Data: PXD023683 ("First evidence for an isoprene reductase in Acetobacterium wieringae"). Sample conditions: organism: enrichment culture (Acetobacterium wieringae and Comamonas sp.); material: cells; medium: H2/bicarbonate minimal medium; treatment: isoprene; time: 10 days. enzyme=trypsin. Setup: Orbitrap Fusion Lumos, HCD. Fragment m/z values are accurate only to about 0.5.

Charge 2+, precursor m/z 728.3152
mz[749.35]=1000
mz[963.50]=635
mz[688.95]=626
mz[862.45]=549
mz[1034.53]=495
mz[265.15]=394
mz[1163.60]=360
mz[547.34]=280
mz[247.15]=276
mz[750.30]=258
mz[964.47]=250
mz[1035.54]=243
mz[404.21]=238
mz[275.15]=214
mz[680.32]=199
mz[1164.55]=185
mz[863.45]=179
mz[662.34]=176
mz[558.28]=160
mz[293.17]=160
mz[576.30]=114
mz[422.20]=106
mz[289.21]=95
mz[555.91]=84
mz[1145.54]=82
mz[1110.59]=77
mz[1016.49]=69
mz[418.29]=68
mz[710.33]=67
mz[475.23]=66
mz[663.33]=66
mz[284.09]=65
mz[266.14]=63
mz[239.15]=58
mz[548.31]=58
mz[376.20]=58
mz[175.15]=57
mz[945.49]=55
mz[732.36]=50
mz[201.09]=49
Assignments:
175.15,y1
289.21,y2
418.29,y3
547.34,y4
662.34,y5
749.35,y6
862.45,y7
963.50,y8
1034.53,y9
1163.60,y10
293.17,b2
422.20,b3
732.36,y6-NH3
945.49,y8-H2O
1016.49,y9-H2O
1145.54,y10-H2O
275.15,b2-H2O
404.21,b3-H2O
475.23,b4-H2O
576.30,b5-H2O
265.15,a2
548.31,y4 iso1
663.33,y5 iso1
750.30,y6 iso1
863.45,y7 iso1
964.47,y8 iso1
1035.54,y9 iso1
1164.55,y10 iso1
Candidate peptides:
- EYEATISDEENR - very strong, 99%
Monoisotopic mass: 1454.6161 Da
Precursor error: -0.2 ppm
Matched intensity: 79%
Cleavages seen: 10 of 11